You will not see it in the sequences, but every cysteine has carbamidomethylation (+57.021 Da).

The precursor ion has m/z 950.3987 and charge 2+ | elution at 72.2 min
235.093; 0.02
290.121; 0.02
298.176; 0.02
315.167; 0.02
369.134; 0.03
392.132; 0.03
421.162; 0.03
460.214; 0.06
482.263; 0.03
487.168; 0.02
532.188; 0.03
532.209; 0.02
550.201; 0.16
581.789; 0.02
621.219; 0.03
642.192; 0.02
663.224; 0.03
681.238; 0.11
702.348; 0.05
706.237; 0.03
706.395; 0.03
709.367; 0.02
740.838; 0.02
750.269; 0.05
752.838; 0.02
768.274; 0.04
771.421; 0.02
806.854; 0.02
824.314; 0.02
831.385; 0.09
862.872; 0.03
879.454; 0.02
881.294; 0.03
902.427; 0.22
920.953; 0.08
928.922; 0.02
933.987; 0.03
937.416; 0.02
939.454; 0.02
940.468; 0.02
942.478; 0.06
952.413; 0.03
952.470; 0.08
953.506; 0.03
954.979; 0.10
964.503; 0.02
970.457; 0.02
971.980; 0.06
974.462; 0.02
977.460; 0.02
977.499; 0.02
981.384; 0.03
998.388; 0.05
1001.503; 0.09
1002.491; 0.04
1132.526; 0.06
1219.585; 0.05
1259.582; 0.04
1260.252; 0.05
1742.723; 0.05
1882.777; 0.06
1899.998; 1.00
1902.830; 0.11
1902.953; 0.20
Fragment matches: 482.263 is y4, 702.348 is y6, 831.385 is y7, 902.427 is y8, 1001.503 is y9, 1132.526 is y10, 1219.585 is y11, 290.121 is b3, 421.162 is b4, 550.201 is b5, 681.238 is b6, 768.274 is b7, 998.388 is b9, 862.872 is y15-NH3^2, 532.188 is b5-H2O, 663.224 is b6-H2O, 750.269 is b7-H2O, 881.294 is b8-H2O, 392.132 is internal MME
Interpretation: SAMMEMSMVAEGYYATK (0.99)
PTMs: none | Formula: C80H126N18O27S4 | Calculated monoisotopic mass: 1898.7923 Da | Explained intensity: 31% | Cleavages seen: 10 of 16 | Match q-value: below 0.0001 | Measured neutral mass: 1898.783 Da | Residues the ladder does not order: S1-M3, G12-Y13, Y14-K17

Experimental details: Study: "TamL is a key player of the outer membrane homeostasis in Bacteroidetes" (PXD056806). Sample source (organism): Flavobacterium johnsoniae. The digest was prepared with trypsin. The mass spectrometer used for acquisition was timsTOF Pro.